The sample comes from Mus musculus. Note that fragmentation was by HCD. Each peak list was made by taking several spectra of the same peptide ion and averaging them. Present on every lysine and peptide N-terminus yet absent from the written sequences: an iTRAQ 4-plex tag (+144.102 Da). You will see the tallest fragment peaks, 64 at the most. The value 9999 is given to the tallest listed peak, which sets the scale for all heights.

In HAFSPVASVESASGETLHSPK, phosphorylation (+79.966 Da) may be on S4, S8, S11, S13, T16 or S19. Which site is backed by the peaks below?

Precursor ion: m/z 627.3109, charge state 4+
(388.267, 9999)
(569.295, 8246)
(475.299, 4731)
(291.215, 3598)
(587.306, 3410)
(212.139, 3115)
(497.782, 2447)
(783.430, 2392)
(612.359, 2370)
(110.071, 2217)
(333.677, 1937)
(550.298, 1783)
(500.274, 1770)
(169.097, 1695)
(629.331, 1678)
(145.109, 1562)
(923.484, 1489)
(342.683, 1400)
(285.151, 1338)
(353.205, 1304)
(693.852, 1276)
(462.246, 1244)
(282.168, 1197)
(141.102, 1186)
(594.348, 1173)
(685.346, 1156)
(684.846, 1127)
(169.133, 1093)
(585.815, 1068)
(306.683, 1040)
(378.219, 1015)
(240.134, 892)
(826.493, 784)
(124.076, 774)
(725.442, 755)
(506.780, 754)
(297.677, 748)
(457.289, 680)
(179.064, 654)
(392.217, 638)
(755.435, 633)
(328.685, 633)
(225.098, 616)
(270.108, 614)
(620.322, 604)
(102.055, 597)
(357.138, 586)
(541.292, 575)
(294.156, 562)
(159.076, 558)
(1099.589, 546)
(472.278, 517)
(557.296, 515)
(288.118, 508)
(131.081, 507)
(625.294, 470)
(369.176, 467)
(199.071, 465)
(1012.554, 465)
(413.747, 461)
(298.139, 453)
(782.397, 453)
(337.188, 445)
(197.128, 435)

The modified site is S8, giving HAFSPVAS(ph)VESASGETLHSPK. The site that agrees with b10^2+ at 625.294, y11^2+ at 629.331 and y12^2+ at 693.852 is S8 and not S11. S8, not S4, is consistent with b5^2+ at 342.683, b4 at 587.306 and b6 at 783.430. Supporting ion data: y9^2+ at 550.298, y11^2+ at 629.331 and y12^2+ at 693.852. Fit: S8, not S13.

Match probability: 0.98
Ions assigned: 102.055 = imm(E) | 110.071 = imm(H) | 131.081 = int SA-CO | 145.109 = intact tag | 159.076 = int SA | 169.133 = int PV-CO | 197.128 = int PV | 225.098 = int HS | 270.108 = int ESA-H2O | 282.168 = b1 | 285.151 = b4-H2O^2+ | 288.118 = int ESA | 291.215 = y1 | 294.156 = b4^2+ | 297.677 = y4-H2O^2+ | 306.683 = y4^2+ | 333.677 = b5-H2O^2+ | 342.683 = b5^2+ | 353.205 = b2 | 388.267 = y2 | 392.217 = b6^2+ | 413.747 = y6^2+ | 457.289 = y3-H2O | 462.246 = b8-H3PO4^2+ | 472.278 = a3 | 475.299 = y3 | 500.274 = b3 | 506.780 = y8^2+ | 541.292 = y9-H2O^2+ | 550.298 = y9^2+ | 569.295 = b4-H2O | 585.815 = y10^2+ | 587.306 = b4 | 594.348 = y4-H2O | 612.359 = y4 | 620.322 = y11-H2O^2+ | 625.294 = b10^2+ | 629.331 = y11^2+ | 684.846 = y12-H2O^2+ | 685.346 = y12-H2O^2+ 13C | 693.852 = y12^2+ | 725.442 = y5 | 755.435 = a6 | 783.430 = b6 | 826.493 = y6 | 923.484 = b8-H3PO4 | 1012.554 = y8 | 1099.589 = y9